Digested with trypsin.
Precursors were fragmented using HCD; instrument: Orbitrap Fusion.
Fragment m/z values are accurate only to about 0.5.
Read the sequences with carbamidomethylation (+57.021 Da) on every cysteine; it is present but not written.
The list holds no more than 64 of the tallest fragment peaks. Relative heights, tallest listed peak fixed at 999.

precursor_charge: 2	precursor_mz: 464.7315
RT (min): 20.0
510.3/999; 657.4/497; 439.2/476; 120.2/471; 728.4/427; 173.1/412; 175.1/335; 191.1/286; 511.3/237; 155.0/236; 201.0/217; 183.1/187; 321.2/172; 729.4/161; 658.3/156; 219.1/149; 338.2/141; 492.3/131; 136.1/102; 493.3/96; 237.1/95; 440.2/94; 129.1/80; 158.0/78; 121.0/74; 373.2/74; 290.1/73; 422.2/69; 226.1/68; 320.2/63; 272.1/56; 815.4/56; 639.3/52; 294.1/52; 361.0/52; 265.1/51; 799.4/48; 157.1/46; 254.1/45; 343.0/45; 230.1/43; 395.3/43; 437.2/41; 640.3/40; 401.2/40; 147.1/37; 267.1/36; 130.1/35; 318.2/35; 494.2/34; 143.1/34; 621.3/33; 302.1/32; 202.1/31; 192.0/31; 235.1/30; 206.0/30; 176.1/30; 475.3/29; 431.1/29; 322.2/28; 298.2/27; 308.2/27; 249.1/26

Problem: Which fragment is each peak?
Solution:
- y1 +R, 175.1
- y2 +Y, 338.2
- y3 +T, 439.2
- y4 +A, 510.3
- y5 +F, 657.4
- y6 +A, 728.4
- y7 +A, 799.4
- b2 +EA, 201.0
- b3 +A, 272.1
- y1-H2O, 157.1
- y2-NH3, 321.2
- y3-NH3, 422.2
- y4-H2O, 492.3
- y5-H2O, 639.3
- b2-H2O, 183.1
- b3-H2O, 254.1
- b4-H2O, 401.2
- a2, 173.1
- immonium F, 120.2
- immonium Y, 136.1
- y3 M+1, 440.2
- y4 M+1, 511.3
- y5 M+1, 658.3
- y6 M+1, 729.4

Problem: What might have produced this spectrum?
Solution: EAAFATYR - almost certain